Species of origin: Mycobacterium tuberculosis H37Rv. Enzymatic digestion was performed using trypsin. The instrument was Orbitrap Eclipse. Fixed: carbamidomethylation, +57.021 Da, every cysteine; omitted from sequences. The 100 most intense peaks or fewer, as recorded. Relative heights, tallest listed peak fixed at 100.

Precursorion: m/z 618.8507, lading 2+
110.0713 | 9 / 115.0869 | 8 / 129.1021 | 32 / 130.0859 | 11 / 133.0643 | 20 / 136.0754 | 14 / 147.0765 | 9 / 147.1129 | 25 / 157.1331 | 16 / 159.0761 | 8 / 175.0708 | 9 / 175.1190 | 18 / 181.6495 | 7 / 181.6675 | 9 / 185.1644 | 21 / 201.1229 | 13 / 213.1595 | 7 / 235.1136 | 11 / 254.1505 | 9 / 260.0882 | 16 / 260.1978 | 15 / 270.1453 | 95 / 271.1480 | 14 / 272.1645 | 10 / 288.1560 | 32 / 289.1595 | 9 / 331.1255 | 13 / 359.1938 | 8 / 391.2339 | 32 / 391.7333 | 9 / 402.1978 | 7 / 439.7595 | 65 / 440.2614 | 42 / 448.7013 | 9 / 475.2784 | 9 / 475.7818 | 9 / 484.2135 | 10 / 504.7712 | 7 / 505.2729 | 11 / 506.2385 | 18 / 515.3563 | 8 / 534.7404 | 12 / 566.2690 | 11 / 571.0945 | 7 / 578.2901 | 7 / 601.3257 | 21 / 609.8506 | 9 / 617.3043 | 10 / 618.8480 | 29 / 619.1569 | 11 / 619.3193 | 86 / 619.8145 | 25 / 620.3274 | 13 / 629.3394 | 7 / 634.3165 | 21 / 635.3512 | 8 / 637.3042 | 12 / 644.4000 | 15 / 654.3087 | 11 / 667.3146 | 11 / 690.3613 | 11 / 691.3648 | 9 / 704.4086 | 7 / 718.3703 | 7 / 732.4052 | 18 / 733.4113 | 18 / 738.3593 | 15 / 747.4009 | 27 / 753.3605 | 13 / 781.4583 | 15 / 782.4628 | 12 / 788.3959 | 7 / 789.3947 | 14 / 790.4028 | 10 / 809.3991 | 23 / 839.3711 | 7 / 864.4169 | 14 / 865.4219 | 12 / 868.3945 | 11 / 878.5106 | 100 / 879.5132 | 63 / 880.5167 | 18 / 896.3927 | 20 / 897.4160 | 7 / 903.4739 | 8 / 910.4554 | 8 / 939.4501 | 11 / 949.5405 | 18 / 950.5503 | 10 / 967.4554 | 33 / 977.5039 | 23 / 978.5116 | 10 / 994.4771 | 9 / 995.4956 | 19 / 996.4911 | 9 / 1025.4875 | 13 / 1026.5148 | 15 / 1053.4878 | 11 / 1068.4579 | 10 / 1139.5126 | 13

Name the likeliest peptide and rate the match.
SSLAPHEAALLK 0.99

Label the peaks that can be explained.
110.0713 Imm-H | 129.1021 y1-H2O | 130.0859 y1-NH3 | 147.0765 a2 | 147.1129 y1 | 175.0708 b2 | 260.1978 y2 | 270.1453 b3-H2O | 271.1480 b3-H2O iso1 | 288.1560 b3 | 289.1595 b3 iso1 | 359.1938 b4 | 391.2339 y7++ | 391.7333 y7++ iso1 | 439.7595 y8++ | 440.2614 y8++ iso1 | 475.2784 y9++ | 475.7818 y9++ iso1 | 506.2385 int(PHEAA) | 515.3563 y5 | 609.8506 p-H2O++ | 618.8480 p++ | 619.3193 int(PHEAAL) | 620.3274 int(PHEAAL) iso1 | 644.4000 y6 | 781.4583 y7 | 782.4628 y7 iso1 | 864.4169 b9 | 865.4219 b9 iso1 | 878.5106 y8 | 879.5132 y8 iso1 | 880.5167 y8 iso2 | 949.5405 y9 | 950.5503 y9 iso1 | 977.5039 b10 | 978.5116 b10 iso1

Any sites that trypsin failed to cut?
Zero.